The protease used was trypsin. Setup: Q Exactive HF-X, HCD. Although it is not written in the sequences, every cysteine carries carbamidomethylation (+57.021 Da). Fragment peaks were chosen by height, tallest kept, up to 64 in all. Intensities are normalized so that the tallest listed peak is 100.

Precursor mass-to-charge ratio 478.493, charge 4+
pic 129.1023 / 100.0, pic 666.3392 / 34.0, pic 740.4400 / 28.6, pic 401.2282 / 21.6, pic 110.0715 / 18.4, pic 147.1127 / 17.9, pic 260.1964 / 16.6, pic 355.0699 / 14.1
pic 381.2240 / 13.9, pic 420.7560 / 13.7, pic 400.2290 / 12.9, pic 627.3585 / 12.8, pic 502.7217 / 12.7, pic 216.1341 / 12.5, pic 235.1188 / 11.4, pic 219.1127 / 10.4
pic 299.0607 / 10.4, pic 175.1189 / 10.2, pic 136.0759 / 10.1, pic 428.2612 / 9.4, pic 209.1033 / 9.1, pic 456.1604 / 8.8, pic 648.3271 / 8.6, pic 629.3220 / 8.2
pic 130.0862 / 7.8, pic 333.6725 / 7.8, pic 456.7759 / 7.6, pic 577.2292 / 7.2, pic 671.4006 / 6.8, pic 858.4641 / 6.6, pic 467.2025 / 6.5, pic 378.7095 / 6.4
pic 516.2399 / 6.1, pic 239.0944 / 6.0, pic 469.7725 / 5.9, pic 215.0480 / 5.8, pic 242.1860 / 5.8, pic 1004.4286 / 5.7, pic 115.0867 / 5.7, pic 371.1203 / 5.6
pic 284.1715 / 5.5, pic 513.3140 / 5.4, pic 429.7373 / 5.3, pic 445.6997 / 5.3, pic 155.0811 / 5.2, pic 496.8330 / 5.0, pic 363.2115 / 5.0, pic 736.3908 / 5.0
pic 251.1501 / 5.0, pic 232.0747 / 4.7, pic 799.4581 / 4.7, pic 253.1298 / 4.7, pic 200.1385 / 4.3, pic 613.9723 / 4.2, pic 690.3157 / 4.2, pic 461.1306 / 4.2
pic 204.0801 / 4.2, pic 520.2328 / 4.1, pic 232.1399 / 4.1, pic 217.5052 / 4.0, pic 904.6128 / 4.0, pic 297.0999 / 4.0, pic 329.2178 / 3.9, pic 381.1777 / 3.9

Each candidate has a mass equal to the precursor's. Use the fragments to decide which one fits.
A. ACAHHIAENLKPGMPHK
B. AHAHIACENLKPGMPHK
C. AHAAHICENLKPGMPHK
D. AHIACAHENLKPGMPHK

A (ACAHHIAENLKPGMPHK). Matches among the b and y ions: 14 for A, 11 for B, 11 for C and 11 for D.

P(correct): 99%
Fragment annotation:
  147.11 y1 +K
  284.17 y2 +H
  381.22 y3 +P
  666.34 y6 +PGM
  333.67 y6(2+)
  736.39 y13(2+)
  613.97 y16(3+) +CAH
  232.07 b2 +AC
  577.23 b5 +AHH
  690.32 b6 +I
  381.18 b7(2+) +A
  445.70 b8(2+) +E
  1004.43 b9 +N
  502.72 b9(2+)
  129.10 y1-H2O
  130.09 y1-NH3
  363.21 y3-H2O
  204.08 a2
  520.23 internal PGMPH
  110.07 immonium H